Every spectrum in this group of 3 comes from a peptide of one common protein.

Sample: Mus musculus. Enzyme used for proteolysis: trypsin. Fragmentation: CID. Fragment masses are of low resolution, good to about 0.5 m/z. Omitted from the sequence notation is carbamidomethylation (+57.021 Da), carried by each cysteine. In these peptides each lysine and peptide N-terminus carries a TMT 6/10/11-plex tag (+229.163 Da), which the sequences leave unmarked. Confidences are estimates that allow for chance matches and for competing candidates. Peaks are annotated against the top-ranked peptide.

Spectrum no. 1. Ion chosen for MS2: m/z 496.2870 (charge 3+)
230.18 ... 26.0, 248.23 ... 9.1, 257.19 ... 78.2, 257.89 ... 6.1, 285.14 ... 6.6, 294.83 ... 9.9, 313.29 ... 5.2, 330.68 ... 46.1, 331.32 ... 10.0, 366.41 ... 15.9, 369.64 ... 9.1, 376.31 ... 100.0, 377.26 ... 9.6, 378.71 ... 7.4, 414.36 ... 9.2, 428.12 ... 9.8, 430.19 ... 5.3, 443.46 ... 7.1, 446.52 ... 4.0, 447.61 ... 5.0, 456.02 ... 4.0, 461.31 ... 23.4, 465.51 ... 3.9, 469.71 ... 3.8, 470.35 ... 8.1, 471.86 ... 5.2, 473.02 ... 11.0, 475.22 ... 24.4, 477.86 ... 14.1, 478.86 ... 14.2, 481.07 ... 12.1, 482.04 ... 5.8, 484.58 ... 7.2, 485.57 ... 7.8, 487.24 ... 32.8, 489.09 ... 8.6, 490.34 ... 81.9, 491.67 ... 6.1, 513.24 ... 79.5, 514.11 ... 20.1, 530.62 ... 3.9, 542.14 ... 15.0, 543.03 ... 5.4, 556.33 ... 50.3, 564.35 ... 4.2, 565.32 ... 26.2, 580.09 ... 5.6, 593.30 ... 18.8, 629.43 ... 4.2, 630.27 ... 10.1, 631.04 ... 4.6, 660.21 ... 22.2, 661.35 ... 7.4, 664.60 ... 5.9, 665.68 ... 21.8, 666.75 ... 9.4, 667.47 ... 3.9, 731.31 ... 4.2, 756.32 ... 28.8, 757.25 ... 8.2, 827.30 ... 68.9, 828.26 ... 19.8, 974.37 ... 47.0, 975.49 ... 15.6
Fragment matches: y(1) 376.31, prec-H2O+++ 490.34, y(2) 513.24, y(2)++ 257.19, b(5) 827.30, b(7)++ 556.33, b(6) 974.37, y(3)++ 330.68, b(4) 756.32, a(3) 565.32, y(3) 660.21, y(2) isotope 514.11, b(5) isotope 828.26, b(3) 593.30, y(4)++ 366.41, b(6) isotope 975.49, b(6)-H2O++ 478.86, y(1) isotope 377.26, b(5)++ 414.36, b(4)-H2O++ 369.64, b(4) isotope 757.25, y(3) isotope 661.35, b(4)++ 378.71, y(5)++ 447.61, y(4) 731.31
Peptide call: VYTYAFHK
Confidence in the match: confident, 99%

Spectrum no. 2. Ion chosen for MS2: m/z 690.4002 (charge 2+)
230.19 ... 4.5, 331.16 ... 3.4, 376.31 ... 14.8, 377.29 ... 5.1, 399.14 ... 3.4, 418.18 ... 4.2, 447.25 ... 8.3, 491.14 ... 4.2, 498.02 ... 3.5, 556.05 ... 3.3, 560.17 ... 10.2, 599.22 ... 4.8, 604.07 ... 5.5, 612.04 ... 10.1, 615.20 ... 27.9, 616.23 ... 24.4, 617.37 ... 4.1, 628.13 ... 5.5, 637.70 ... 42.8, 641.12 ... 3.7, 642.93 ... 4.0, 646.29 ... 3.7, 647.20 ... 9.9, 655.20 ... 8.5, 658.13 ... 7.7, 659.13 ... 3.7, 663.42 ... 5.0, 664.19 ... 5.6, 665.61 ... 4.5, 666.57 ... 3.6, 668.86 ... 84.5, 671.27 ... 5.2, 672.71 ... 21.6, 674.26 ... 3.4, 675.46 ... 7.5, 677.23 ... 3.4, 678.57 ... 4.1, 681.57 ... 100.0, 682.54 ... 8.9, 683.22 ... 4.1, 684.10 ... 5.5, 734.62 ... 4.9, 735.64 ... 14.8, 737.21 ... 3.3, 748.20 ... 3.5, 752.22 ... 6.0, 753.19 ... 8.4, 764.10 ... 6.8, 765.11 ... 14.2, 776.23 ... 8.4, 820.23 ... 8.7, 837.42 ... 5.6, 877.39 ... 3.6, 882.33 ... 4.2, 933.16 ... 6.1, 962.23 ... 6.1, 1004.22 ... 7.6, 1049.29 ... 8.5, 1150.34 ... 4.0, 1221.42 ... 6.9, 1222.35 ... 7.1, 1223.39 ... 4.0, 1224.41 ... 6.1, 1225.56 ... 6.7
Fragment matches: prec-H2O++ 681.57, y(1) 376.31, y(3) 560.17, b(5) 820.23, y(7) 1049.29, y(5) 776.23, y(2) 447.25, b(7) 1004.22, b(6) 933.16, y(6) 962.23, b(3) 604.07, y(4)-H2O 671.27, y(1) isotope 377.29, b(2) 418.18, b(1) 331.16
Peptide call: TSWSELAK
Confidence in the match: probable, 95%

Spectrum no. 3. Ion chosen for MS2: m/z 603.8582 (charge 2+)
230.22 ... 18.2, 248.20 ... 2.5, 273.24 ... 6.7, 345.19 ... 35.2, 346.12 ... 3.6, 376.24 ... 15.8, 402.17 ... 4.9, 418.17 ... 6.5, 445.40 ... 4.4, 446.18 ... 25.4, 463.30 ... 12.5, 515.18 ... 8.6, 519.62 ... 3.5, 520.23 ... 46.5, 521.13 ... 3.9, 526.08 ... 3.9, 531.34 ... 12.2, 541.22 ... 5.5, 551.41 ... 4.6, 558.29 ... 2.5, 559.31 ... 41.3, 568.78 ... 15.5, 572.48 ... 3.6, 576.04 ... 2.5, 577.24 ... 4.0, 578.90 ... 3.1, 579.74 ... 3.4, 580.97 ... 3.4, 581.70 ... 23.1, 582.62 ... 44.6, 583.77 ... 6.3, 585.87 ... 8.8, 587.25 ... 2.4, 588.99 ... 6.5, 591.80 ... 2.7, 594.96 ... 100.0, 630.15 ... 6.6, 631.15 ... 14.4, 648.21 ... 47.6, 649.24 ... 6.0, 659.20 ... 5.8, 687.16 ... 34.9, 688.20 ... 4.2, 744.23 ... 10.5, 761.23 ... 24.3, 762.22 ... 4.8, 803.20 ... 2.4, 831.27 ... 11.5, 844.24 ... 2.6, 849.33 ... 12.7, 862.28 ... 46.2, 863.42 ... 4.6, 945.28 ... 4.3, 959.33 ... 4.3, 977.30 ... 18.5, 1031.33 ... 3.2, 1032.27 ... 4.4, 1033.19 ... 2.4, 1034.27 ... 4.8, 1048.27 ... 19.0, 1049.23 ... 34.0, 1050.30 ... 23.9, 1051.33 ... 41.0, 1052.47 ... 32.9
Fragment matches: prec-H2O++ 594.96, y(4) 648.21, y(3) 520.23, y(6) 862.28, b(3) 559.31, b(1) 345.19, b(4) 687.16, b(2) 446.18, y(5) 761.23, y(1) 376.24, y(4)-NH3 631.15, y(2) 463.30, a(3) 531.34, b(6) 831.27, b(5) 744.23, a(2) 418.17, y(4) isotope 649.24, b(3)-H2O 541.22, y(5) isotope 762.22, y(6) isotope 863.42, b(4) isotope 688.20, y(3) isotope 521.13
Peptide call: DTIQGSK
Confidence in the match: confident, 99%

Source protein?
WD repeat-containing protein 19 (Wdr19, Q3UGF1).

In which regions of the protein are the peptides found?
VYTYAFHK (581-588), DTIQGSK (589-595), TSWSELAK (676-683).

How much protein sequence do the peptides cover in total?
23 out of 1341 residues (2%).